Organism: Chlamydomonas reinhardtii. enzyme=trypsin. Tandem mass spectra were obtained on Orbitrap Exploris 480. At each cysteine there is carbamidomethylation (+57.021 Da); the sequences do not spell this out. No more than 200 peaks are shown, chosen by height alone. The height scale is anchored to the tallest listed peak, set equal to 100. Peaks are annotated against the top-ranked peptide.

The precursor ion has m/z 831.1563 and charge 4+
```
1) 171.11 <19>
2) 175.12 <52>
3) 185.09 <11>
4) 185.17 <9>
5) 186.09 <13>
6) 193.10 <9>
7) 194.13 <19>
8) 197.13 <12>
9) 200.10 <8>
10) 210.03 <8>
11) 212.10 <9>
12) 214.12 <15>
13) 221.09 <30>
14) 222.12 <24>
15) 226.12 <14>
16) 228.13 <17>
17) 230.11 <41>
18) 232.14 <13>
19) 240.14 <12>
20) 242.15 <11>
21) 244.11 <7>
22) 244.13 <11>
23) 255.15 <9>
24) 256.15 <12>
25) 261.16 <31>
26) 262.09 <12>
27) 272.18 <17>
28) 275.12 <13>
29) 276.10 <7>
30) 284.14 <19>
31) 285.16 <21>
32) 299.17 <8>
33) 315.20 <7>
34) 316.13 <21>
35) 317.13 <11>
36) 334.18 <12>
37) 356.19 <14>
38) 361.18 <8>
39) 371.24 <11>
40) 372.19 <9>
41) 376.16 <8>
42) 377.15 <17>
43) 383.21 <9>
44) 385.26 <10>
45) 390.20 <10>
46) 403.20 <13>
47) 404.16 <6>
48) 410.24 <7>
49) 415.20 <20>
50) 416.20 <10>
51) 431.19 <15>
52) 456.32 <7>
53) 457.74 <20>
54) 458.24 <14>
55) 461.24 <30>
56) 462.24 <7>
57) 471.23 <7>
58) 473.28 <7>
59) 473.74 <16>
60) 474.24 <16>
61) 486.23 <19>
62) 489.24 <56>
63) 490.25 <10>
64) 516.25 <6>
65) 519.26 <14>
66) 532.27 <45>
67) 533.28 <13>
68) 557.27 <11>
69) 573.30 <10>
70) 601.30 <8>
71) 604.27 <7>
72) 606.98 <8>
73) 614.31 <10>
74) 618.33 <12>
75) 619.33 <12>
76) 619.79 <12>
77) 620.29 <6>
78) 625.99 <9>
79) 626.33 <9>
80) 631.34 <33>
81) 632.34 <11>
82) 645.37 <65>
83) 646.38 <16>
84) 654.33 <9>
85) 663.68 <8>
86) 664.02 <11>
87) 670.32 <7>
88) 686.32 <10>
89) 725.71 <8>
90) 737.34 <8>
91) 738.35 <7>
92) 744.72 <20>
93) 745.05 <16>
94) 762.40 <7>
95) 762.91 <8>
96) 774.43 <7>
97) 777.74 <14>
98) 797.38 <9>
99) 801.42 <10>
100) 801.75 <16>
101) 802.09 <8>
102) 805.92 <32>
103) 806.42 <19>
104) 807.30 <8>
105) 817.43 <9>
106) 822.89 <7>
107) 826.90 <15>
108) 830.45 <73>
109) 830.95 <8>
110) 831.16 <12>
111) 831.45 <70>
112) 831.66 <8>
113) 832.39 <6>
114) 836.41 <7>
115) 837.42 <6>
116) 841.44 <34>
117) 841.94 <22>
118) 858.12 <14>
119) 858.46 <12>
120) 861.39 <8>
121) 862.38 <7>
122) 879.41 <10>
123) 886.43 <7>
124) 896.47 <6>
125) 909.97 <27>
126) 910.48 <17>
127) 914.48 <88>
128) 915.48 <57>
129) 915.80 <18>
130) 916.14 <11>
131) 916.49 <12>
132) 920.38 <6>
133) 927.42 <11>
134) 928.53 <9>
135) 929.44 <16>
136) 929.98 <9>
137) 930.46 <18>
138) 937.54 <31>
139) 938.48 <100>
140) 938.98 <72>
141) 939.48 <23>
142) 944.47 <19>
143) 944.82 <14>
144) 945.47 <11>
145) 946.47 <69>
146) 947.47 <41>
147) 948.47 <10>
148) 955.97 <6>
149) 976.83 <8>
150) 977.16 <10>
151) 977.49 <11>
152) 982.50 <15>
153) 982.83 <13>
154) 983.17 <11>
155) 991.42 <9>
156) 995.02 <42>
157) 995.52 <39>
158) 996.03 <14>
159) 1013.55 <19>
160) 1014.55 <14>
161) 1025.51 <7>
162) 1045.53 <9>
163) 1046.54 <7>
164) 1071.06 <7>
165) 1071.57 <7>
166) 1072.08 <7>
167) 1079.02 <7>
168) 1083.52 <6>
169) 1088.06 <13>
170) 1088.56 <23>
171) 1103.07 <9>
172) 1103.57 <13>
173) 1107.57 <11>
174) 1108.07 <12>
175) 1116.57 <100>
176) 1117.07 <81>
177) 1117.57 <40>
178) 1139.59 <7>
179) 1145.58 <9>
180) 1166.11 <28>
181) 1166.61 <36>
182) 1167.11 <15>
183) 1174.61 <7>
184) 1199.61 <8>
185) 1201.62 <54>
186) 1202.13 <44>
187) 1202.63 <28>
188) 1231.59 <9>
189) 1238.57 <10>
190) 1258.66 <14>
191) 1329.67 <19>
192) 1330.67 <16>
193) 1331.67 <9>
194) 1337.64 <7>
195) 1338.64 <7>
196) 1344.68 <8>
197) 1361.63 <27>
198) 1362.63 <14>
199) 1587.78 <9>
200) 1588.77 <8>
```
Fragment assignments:
m/z 175.12: y1 +R
m/z 410.24: y6^2+
m/z 762.40: y12^2+
m/z 805.92: y13^2+ +S
m/z 841.44: y14^2+ +A
m/z 909.97: y15^2+ +H
m/z 606.98: y15^3+
m/z 938.48: y16^2+ +G
m/z 625.99: y16^3+
m/z 995.02: y17^2+ +L
m/z 663.68: y17^3+
m/z 1088.06: y18^2+ +W
m/z 725.71: y18^3+
m/z 1116.57: y19^2+ +G
m/z 744.72: y19^3+
m/z 1166.11: y20^2+ +V
m/z 777.74: y20^3+
m/z 1201.62: y21^2+ +A
m/z 801.42: y21^3+
m/z 858.12: y23^3+ +GI
m/z 896.47: y24^3+ +D
m/z 944.47: y26^3+ +SG
m/z 982.50: y27^3+ +N
m/z 230.11: b3 +TGA
m/z 377.15: b4 +M[Oxidation]
m/z 807.30: b9
m/z 920.38: b10 +I
m/z 991.42: b11 +A
m/z 645.37: y5-H2O
m/z 1107.57: y19-H2O^2+
m/z 212.10: b3-H2O
m/z 927.42: b11-CH4SO
m/z 1083.52: b13-CH4SO
m/z 826.90: parent-NH3^4+
m/z 831.16: parent^4+
m/z 228.13: AVG internal
m/z 242.15: GIA internal
m/z 276.10: GAM[Oxidation] internal
m/z 372.19: KDQ internal
m/z 390.20: ELF internal
m/z 471.23: QEGR internal
m/z 519.26: FKDQ internal
m/z 626.33: y16^3+ isotope
m/z 646.38: y5-H2O isotope
m/z 664.02: y17^3+ isotope
m/z 745.05: y19^3+ isotope
m/z 762.91: y12^2+ isotope
m/z 801.75: y21^3+ isotope
m/z 802.09: y21^3+ 2nd isotope
m/z 806.42: y13^2+ isotope
m/z 841.94: y14^2+ isotope
m/z 858.46: y23^3+ isotope
m/z 910.48: y15^2+ isotope
m/z 938.98: y16^2+ isotope
m/z 939.48: y16^2+ 2nd isotope
m/z 944.82: y26^3+ isotope
m/z 982.83: y27^3+ isotope
m/z 983.17: y27^3+ 2nd isotope
m/z 995.52: y17^2+ isotope
m/z 996.03: y17^2+ 2nd isotope
m/z 1088.56: y18^2+ isotope
m/z 1108.07: y19-H2O^2+ isotope
m/z 1117.07: y19^2+ isotope
m/z 1117.57: y19^2+ 2nd isotope
m/z 1166.61: y20^2+ isotope
m/z 1167.11: y20^2+ 2nd isotope
m/z 1202.13: y21^2+ isotope
m/z 1202.63: y21^2+ 2nd isotope
Best match: TGAM[Oxidation]NSGDGIAVGWLGHASFKDQEGRELFVR
Confidence: 90%
Molecular formula: C144H221N43O46S
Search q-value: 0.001
Protein match: Photosystem II CP47 reaction center protein (psbB, P37255)
Location: 327-357
Stretches of unproven order: T1-A3, S6-G7, F20-G25, R26-V30